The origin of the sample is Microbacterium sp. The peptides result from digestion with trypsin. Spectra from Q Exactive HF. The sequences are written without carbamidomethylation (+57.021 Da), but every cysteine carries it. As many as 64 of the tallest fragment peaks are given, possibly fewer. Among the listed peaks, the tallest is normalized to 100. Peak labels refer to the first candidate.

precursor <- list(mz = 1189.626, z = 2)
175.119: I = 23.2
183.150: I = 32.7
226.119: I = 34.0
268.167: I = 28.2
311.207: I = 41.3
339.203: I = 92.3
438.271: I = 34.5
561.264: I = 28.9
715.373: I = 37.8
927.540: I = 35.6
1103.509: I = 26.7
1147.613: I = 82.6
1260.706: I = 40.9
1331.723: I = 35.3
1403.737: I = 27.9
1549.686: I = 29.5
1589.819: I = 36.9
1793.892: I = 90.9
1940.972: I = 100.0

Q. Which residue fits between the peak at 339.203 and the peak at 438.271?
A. Difference 99.068, in line with valine (V) (residue mass 99.068).

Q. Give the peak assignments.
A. y1 +R = 175.119, y6 = 715.373, y10 = 1147.613, y11 +L = 1260.706, y12 +A = 1331.723, y14 +EE = 1589.819, y16 +GF = 1793.892, y17 +F = 1940.972, b3 +APG = 226.119, b4 +I = 339.203, b5 +V = 438.271, a4 = 311.207, PGI internal = 268.167

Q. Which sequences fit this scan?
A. APGIVFGFEEALGYLVNPETVR, probability 99%